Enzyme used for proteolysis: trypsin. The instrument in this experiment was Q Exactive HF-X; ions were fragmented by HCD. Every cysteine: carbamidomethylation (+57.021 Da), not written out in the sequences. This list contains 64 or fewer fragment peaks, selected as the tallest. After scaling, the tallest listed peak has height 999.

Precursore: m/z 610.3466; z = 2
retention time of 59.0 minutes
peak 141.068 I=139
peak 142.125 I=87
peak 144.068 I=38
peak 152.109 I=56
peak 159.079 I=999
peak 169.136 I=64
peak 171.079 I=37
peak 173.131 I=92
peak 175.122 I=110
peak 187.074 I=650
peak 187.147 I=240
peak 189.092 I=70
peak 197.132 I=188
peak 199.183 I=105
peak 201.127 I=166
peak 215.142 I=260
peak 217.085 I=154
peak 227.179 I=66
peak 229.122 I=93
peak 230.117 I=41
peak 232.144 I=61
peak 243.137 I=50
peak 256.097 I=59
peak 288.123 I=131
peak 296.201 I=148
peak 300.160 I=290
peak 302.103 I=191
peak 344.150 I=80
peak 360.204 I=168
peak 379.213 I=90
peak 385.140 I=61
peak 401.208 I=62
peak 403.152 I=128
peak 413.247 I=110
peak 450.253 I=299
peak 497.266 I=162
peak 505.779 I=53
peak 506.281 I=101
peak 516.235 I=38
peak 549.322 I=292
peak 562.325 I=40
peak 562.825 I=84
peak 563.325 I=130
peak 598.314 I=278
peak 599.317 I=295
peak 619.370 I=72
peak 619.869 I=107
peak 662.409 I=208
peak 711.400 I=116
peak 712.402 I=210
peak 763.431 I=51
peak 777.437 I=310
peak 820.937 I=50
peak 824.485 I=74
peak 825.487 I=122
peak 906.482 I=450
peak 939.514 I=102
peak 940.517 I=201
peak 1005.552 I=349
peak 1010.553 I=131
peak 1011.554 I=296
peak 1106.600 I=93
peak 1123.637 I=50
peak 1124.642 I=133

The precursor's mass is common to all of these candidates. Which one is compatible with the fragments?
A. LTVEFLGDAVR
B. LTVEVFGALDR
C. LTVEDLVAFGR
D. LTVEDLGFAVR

LTVEDLVAFGR (C). The matched b and y ions number 6 for A, 6 for B, 11 for C and 8 for D.

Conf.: 0.99
Annotated peaks:
ion	m/z
y_1	175.12
a_2	187.15
b_2-H2O	197.13
b_2	215.14
y_2	232.14
b_3-H2O	296.20
VED internal	344.15
y_3	379.21
y_4	450.25
y_5	549.32
y_6	662.41
y_7	777.44
y_8	906.48
y_9	1005.55
y_10	1106.60